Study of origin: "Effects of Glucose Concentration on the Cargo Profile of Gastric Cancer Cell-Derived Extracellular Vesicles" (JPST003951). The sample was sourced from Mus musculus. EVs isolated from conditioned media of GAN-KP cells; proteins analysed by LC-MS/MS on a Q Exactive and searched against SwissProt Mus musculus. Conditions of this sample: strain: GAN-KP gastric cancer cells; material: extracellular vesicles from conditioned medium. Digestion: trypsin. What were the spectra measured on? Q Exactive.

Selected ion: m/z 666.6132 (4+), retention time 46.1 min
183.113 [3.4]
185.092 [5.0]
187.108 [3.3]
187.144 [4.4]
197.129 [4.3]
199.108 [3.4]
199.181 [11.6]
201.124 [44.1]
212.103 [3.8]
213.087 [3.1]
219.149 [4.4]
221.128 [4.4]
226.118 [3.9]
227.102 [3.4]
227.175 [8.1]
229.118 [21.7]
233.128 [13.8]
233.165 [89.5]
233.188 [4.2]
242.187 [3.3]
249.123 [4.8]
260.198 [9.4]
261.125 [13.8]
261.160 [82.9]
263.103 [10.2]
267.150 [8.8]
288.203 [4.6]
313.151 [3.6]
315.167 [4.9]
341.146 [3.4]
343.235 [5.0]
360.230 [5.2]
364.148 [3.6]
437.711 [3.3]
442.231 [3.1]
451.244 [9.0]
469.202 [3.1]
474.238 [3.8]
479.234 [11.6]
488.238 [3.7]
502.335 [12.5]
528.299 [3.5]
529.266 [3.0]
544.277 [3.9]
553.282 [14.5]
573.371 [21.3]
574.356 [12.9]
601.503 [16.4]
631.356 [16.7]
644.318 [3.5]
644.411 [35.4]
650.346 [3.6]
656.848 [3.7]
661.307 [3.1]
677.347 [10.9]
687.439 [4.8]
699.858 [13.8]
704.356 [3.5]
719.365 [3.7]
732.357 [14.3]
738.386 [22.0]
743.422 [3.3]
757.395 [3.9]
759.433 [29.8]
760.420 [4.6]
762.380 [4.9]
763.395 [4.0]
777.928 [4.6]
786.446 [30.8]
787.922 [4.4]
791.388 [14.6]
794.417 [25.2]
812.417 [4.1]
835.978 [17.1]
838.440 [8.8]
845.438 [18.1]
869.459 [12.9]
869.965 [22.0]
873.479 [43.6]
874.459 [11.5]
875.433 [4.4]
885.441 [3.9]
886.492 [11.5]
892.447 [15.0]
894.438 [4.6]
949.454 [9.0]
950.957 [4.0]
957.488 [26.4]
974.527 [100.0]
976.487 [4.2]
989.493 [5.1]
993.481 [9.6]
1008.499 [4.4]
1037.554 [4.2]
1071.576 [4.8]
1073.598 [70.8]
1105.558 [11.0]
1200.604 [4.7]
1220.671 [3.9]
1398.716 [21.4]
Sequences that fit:
1. FFRPENTTVSTRPSVEQLSNLIK 90%
Molecular formula: C118H191N33O37; Calculated monoisotopic mass: 2662.4079 Da; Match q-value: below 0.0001; Protein: Trafficking protein particle complex 8 (Trappc8, A0A286YCX6); Residues: 1291-1313; Species: Mus musculus; Measured neutral mass: 2662.424 Da; Stretches of unproven order: F1-R3, P4-E5, S10-Q17, S19-N20, I22-K23
Explained peaks: y3++ = 187.144; y2-H2O = 242.187; y2 = 260.198; a2 = 267.150; b7-H2O++ = 437.711; b3 = 451.244; b8-H2O++ = 488.238; y5 = 574.356; b5 = 677.347; y6 = 687.439; y20+++ = 738.386; a6 = 763.395; y14-NH3++ = 777.928; y14++ = 786.446; b6 = 791.388; y15++ = 835.978; y16++ = 886.492; b7 = 892.447; b8 = 993.481